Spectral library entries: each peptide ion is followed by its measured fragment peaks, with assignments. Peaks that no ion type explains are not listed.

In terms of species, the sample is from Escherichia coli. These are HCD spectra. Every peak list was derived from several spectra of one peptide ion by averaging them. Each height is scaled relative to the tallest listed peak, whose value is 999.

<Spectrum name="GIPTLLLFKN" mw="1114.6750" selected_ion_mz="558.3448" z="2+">
<mz_array>84.081 86.097 87.056 120.081 133.061 143.118 171.113 181.097 187.144 199.108 199.180 215.139 227.175 261.156 276.171 408.224 473.291 521.308 634.393 685.429 747.478 848.526 945.576</mz_array>
<intensity_array>204 999 38 239 138 512 212 78 47 160 45 56 49 141 133 86 88 73 66 49 77 67 71</intensity_array>
<label>"imm K-17" "imm L/I" "imm N" "imm F" "y1" "a2" "b2" "PT-18 internal" "TL-28 internal" "PT internal" "LL-28 internal" "TL internal" "LL internal" "y2" "FK internal" "y3" "y8^2" "y4" "y5" "PTLLLF internal" "y6" "y7" "y8"</label>
</Spectrum>
P(correct): 99%

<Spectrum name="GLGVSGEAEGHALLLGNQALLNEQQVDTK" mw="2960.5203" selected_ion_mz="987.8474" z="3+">
<mz_array>101.072 129.103 143.118 147.113 171.113 243.109 248.161 299.208 300.131 327.203 363.188 371.168 414.236 462.257 590.316 701.351 718.375 847.416 879.449 887.958 944.432 961.460 1065.497 1074.544 1178.582 1187.629 1258.666 1291.667 1404.751 1461.775 1557.789</mz_array>
<intensity_array>120 547 365 194 321 118 548 517 136 167 497 123 111 312 254 117 236 286 157 166 118 999 192 921 359 669 450 457 305 111 221</intensity_array>
<label>"imm Q" "y1-18" "a2" "y1" "b2" "NQ internal" "y2" "a4" "GNQ internal" "b4" "y3" "GNQA internal" "b5" "y4" "y5" "y6-17" "y6" "y7" "b19-17^2" "b19^2" "y8-17" "y8" "b12" "y9" "b13" "y10" "y11" "b14" "b15" "b16" "y14"</label>
</Spectrum>
P(correct): 99%